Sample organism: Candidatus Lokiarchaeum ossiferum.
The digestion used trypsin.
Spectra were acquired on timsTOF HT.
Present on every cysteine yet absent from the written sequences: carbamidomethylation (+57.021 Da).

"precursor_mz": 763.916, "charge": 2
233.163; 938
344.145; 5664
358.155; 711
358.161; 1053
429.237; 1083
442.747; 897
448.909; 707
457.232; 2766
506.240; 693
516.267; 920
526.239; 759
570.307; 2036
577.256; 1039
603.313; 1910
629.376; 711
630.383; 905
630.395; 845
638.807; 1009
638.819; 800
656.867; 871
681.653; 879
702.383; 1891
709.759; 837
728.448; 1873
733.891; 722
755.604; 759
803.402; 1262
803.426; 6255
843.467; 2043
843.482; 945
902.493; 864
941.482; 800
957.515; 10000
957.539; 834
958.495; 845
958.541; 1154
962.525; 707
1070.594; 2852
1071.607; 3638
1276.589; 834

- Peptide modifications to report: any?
  No.

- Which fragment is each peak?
  y(5) = 629.376, y(6) = 728.448, y(7) = 843.467, y(8) = 957.515, y(9) = 1070.594, y(11)^2 = 656.867, b(3) = 344.145, b(4) = 457.232, b(5) = 570.307, a(4) = 429.237, internal DEI = 358.161, y(9) M+1 = 1071.607

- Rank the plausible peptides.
  1. VDEIINDVNNLIR	firm, 99%

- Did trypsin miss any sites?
  Missed sites: 0.

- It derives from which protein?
  Elongation factor 2 (NEF87_001175, A0ABY6HN09), residues 175 to 187.

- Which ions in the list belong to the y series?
  y5, y6, y7, y8, y9 and y11.